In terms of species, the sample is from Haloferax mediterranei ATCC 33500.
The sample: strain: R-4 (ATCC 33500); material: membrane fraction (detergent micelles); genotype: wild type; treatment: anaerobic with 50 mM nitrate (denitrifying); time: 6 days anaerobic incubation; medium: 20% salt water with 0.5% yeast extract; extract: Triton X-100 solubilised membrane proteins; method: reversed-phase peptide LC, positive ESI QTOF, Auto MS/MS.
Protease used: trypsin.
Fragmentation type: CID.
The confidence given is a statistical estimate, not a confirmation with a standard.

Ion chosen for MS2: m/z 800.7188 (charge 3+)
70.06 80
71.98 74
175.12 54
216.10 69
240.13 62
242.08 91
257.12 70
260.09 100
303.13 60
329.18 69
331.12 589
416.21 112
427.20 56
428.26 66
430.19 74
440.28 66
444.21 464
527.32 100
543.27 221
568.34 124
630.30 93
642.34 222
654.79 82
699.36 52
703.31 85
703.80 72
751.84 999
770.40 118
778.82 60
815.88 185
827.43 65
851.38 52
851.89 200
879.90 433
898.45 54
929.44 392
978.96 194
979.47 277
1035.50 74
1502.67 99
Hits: {"DSGAIVVGAGAPPPGTHGNDWGPDR": "almost certain"}
Molecular formula: C103H154N32O35
Share of listed intensity explained: 80%
Backbone bonds with an ion: 15 of 24
Measured neutral mass: 2399.135 Da
Assignments: {"y(1)": 175.12, "y(5)": 630.30, "y(7)++": 430.19, "y(12)++": 654.79, "y(13)++": 703.31, "y(14)": 1502.67, "y(14)++": 751.84, "y(16)++": 815.88, "y(17)++": 851.38, "y(18)++": 879.90, "y(19)++": 929.44, "y(21)++": 1035.50, "b(3)": 260.09, "b(4)": 331.12, "b(5)": 444.21, "b(6)": 543.27, "b(7)": 642.34, "b(8)": 699.36, "b(9)": 770.40, "b(10)": 827.43, "b(11)": 898.45, "b(21)++": 978.96, "y(4)-NH3": 427.20, "b(3)-H2O": 242.08, "a(4)": 303.13, "internal SGA": 216.10, "internal SGAI": 329.18, "imm(P)": 70.06}